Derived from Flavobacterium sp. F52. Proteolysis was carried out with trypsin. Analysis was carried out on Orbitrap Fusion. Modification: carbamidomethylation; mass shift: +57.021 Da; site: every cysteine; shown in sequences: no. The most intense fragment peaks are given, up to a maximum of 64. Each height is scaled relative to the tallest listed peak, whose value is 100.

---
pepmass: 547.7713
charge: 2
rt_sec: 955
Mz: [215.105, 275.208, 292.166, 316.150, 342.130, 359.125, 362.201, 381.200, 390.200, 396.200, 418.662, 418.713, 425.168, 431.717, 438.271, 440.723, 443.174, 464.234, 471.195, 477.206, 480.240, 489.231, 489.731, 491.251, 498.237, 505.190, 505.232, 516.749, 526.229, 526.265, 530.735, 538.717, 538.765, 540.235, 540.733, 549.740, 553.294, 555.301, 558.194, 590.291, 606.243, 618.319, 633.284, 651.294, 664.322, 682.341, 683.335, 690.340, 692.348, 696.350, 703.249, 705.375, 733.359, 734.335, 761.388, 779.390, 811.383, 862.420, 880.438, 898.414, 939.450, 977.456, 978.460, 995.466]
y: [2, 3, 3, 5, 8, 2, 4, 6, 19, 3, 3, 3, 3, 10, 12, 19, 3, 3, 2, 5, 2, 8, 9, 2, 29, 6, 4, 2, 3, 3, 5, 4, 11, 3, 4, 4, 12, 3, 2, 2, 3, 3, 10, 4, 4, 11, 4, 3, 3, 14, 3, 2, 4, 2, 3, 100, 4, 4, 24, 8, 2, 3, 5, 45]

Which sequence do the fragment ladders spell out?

Precursor m/z 547.7713 at 2+ works out to 1093.528 Da neutral mass.

The y ions, taken from the C-terminus, build up from water plus a proton (19.018):
y2 275.208: +256.190 = tentatively K + K
y3 438.271: +163.063 = Y
y4 553.294: +115.023 = D
y5 682.341: +129.047 = E
y6 779.390: +97.049 = P
y7 880.438: +101.048 = T
y8 995.466: +115.028 = D
From the final y ion to the full peptide (MH+): 99.07 = V

b series, read from the N-terminus, starting from a proton (1.007):
b2 215.105: +214.098 = a gap that fits D + V (order open)
b3 316.150: +101.045 = T

Together the steps give VDTPEDY{256.190}, with each open stretch written as its mass.

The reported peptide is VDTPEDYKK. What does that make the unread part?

256.190: KK, 256.190 by calculation
The peptide's calculated mass is 1093.529 Da.

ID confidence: near certain
Ion assignments:
- b2, 215.11
- y2, 275.21
- YK internal, 292.17
- b3, 316.15
- PED internal, 342.13
- y6-H2O++, 381.20
- y6++, 390.20
- y7-H2O++, 431.72
- y3, 438.27
- y7++, 440.72
- DTPE internal, 443.17
- y8-H2O++, 489.23
- y8-H2O++ 13C, 489.73
- y8++, 498.24
- PEDY internal, 505.19
- precursor-H2O++, 538.77
- y4, 553.29
- PEDYK internal, 633.28
- y5-H2O, 664.32
- y5, 682.34
- y6-H2O, 761.39
- y6, 779.39
- y7-H2O, 862.42
- y7, 880.44
- y8-H2O, 977.46
- y8, 995.47